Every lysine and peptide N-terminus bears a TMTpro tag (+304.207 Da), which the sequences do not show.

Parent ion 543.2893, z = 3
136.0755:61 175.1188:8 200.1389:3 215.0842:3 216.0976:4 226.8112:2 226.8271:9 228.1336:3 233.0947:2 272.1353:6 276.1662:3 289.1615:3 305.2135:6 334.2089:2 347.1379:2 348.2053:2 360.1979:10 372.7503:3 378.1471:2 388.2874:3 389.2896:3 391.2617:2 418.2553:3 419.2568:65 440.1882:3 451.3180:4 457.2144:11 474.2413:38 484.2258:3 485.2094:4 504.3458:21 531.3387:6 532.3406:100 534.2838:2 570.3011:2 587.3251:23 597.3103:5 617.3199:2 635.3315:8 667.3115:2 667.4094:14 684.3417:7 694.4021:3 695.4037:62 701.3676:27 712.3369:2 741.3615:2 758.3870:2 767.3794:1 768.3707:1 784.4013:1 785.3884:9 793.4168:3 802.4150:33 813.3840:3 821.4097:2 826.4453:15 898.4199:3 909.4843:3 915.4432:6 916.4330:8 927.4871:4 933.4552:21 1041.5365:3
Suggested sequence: NLYMTNINANR
Probability correct: 0.99
Mass error: -0.7 ppm; Intensity explained: 86%; Cleavages seen: 10 of 10; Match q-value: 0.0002; Measured neutral mass: 1626.846 Da; Order not shown by the fragments: none
Fragment assignments: 136.0755 = imm. Y; 175.1188 = y1; 200.1389 = internal NI-CO; 215.0842 = internal MT-H2O; 216.0976 = internal TN; 228.1336 = internal NI; 233.0947 = internal MT; 272.1353 = y2-NH3; 289.1615 = y2; 305.2135 = cleaved tag; 347.1379 = internal MTN; 360.1979 = y3; 391.2617 = a1; 419.2568 = b1; 457.2144 = y4-NH3; 474.2413 = y4; 504.3458 = a2; 532.3406 = b2; 570.3011 = y5-NH3; 587.3251 = y5; 667.4094 = a3; 684.3417 = y6-NH3; 695.4037 = b3; 701.3676 = y6; 784.4013 = y7-H2O; 785.3884 = y7-NH3; 802.4150 = y7; 826.4453 = b4; 909.4843 = b5-H2O; 915.4432 = y8-H2O; 916.4330 = y8-NH3; 927.4871 = b5; 933.4552 = y8; 1041.5365 = b6

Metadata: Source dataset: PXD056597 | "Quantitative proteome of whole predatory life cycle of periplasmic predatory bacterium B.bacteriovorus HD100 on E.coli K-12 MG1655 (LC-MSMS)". The analysed material came from Bdellovibrio bacteriovorus HD100. Recorded for this sample: strain: HD100 and K-12 MG1655; material: cell pellet; genotype: wild type; medium: Ca/HEPES buffer. Enzyme: trypsin. MS instrument: Orbitrap Fusion Lumos.